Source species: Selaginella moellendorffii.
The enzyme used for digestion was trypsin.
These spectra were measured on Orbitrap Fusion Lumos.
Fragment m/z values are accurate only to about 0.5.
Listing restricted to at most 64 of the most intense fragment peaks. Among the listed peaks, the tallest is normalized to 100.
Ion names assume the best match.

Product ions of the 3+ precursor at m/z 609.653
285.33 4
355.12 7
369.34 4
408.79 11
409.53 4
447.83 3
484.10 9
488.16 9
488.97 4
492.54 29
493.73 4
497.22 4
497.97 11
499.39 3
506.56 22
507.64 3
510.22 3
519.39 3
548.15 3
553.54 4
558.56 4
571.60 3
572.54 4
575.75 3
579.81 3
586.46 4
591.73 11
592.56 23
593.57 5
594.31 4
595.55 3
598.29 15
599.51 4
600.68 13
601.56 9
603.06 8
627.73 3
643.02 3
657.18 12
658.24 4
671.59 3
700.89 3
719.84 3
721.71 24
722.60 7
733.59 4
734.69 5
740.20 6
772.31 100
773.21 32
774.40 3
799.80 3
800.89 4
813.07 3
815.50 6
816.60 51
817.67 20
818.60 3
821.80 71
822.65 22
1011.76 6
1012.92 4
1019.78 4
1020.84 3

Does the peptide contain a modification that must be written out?
No modifications to list.

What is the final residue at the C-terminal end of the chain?
K (lysine).

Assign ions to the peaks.
mz,ion
772.31,y13 2+
821.80,y14 2+
816.60,y7
721.71,y12 2+
506.56,b9 2+
817.67,y7 M+1
598.29,y10-H2O 2+
657.18,y11 2+
408.79,y7 2+

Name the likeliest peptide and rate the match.
ANVTEVHFLPFNPVDK 0.99

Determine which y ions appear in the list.
y7, y11, y12, y13 and y14.

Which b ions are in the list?
b9.